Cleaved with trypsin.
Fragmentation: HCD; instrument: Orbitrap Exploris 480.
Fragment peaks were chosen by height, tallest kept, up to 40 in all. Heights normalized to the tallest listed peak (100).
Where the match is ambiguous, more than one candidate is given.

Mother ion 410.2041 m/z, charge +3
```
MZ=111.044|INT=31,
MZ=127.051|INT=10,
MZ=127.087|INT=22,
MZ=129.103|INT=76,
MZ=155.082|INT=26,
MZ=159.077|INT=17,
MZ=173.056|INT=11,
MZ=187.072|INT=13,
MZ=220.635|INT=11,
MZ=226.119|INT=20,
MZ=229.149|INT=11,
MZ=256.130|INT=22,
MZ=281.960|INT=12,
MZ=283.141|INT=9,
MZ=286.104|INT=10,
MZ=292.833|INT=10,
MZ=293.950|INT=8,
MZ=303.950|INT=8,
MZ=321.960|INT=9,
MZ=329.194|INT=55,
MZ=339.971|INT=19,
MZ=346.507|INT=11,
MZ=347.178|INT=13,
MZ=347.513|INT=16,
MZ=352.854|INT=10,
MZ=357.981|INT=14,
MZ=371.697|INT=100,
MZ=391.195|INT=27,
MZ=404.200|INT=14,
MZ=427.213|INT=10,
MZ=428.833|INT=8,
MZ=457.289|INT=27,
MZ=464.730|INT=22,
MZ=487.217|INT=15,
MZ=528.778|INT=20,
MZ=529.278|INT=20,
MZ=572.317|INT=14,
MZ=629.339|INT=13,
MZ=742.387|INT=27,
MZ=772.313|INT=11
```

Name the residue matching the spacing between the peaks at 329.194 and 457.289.
The residue mass of lysine (K) is 128.095, which matches the gap of 128.095.

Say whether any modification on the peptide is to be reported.
Yes - oxidation on P6.

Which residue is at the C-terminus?
Arginine [R].

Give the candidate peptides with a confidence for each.
GDKGEP[+15.9949]GDKGPR
Estimated confidence: fairly high, 90%
Alternative assignments: none close

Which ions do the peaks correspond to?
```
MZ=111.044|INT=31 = ?,
MZ=127.051|INT=10 = ?,
MZ=127.087|INT=22 = internal-GP-CO,
MZ=129.103|INT=76 = ?,
MZ=155.082|INT=26 = internal-GP,
MZ=159.077|INT=17 = internal-GE-CO,
MZ=173.056|INT=11 = b2+,
MZ=187.072|INT=13 = internal-GE,
MZ=220.635|INT=11 = y4-NH3++,
MZ=226.119|INT=20 = ?,
MZ=229.149|INT=11 = y4++,
MZ=256.130|INT=22 = ?,
MZ=281.960|INT=12 = ?,
MZ=283.141|INT=9 = b3-H2O+,
MZ=286.104|INT=10 = internal-P[+15.9949]GD,
MZ=292.833|INT=10 = ?,
MZ=293.950|INT=8 = ?,
MZ=303.950|INT=8 = ?,
MZ=321.960|INT=9 = ?,
MZ=329.194|INT=55 = y3+,
MZ=339.971|INT=19 = ?,
MZ=346.507|INT=11 = ?,
MZ=347.178|INT=13 = ?,
MZ=347.513|INT=16 = ?,
MZ=352.854|INT=10 = y10+++,
MZ=357.981|INT=14 = ?,
MZ=371.697|INT=100 = y7++,
MZ=391.195|INT=27 = y11+++,
MZ=404.200|INT=14 = parent-H2O+++,
MZ=427.213|INT=10 = y8-H2O++,
MZ=428.833|INT=8 = ?,
MZ=457.289|INT=27 = y4+,
MZ=464.730|INT=22 = y9++,
MZ=487.217|INT=15 = b5+,
MZ=528.778|INT=20 = y10++,
MZ=529.278|INT=20 = y10++ M+1,
MZ=572.317|INT=14 = y5+,
MZ=629.339|INT=13 = y6+,
MZ=742.387|INT=27 = y7+,
MZ=772.313|INT=11 = b8+
```